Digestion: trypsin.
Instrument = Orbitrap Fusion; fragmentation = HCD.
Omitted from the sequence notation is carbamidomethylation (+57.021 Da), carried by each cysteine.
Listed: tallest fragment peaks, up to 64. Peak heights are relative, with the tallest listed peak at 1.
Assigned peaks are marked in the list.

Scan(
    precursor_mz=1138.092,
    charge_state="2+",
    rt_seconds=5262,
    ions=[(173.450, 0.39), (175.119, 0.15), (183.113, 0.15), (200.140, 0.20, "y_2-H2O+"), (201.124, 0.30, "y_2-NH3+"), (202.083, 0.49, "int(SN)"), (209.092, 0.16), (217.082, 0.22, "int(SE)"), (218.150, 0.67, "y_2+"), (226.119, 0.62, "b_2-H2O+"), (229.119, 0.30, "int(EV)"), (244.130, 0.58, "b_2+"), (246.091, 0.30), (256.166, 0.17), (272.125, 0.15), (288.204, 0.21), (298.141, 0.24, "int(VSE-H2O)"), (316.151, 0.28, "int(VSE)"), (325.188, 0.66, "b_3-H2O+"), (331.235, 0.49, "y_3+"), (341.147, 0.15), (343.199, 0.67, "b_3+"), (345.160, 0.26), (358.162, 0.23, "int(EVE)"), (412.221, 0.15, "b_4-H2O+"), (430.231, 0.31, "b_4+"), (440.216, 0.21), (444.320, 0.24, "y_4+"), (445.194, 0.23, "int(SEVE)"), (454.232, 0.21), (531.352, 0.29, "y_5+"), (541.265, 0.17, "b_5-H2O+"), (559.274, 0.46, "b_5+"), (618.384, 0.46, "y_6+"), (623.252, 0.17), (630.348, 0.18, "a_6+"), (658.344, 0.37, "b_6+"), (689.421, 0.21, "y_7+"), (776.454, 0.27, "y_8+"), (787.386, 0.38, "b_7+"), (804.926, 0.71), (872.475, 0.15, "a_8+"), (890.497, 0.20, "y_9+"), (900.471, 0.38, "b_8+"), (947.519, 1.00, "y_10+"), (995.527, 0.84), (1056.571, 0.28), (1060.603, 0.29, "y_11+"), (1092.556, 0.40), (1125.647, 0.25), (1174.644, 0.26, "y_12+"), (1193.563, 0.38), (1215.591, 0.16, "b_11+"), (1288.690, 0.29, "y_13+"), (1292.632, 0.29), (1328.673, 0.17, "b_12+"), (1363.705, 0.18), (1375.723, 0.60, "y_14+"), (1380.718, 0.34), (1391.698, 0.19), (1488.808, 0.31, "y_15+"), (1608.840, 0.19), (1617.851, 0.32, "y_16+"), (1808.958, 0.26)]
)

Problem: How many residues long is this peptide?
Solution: Residues: 22.

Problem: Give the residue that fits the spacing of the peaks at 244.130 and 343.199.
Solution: The difference is 99.069, which corresponds to valine (V), residue mass 99.068.

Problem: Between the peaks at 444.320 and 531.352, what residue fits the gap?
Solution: The gap comes to 87.032. The residue that fits is serine (S), residue mass 87.032.

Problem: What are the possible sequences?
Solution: DKVSEVELSNNIGNSASSLLAK, 99%

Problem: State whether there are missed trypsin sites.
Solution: Missed cleavages: 1; C-terminal to K2.